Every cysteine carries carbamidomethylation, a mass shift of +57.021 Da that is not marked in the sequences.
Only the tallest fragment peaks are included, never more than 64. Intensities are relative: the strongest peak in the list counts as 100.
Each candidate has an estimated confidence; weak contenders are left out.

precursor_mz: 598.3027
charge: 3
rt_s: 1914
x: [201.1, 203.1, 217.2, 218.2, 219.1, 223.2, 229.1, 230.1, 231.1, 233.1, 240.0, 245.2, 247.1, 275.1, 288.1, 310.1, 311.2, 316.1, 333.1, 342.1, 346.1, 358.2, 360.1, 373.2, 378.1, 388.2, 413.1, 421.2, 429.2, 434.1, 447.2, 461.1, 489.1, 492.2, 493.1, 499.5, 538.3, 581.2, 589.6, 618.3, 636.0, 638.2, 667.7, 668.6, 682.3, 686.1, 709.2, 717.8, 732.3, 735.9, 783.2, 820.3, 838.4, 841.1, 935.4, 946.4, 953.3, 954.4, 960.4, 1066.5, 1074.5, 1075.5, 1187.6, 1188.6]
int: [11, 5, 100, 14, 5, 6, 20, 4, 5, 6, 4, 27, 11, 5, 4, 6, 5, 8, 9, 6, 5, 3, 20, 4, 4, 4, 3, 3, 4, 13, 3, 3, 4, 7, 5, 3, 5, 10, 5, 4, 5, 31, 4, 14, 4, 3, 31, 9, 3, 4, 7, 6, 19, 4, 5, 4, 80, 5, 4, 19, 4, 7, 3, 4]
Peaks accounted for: 275.1 is y2 +KK, 388.2 is y3 +L, 618.3 is y5 +TE, 732.3 is y6 +N, 1074.5 is y9 +NNN, 1187.6 is y10 +I, 717.8 is y12++ +VM[Oxidation], 229.1 is b2 +ID, 360.1 is b3 +M, 342.1 is b3-H2O, 201.1 is a2
Suggested sequence: IDMVM[Oxidation]INNNNTELKK
How sure: fairly confident
PTMs: oxidation on M5; Calculated monoisotopic mass: 1791.8859 Da; Intensity explained: 14%; Bonds covered: 8 of 14; Source protein: Oligopeptide-binding protein OppA (oppA, P24141); Protein's organism: Bacillus subtilis; Precursor neutral mass: 1791.886 Da

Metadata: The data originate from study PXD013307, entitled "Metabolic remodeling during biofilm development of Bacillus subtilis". Organism: Bacillus subtilis subsp. subtilis NCIB 3610 = ATCC 6051 = DSM 10. Recorded for this sample: strain: NCIB 3610; material: pellicle biofilm cells; time: 32 h. Cleaved with trypsin. Note that fragmentation was by HCD. Fragments were measured at unit resolution, so match them within 0.5 m/z.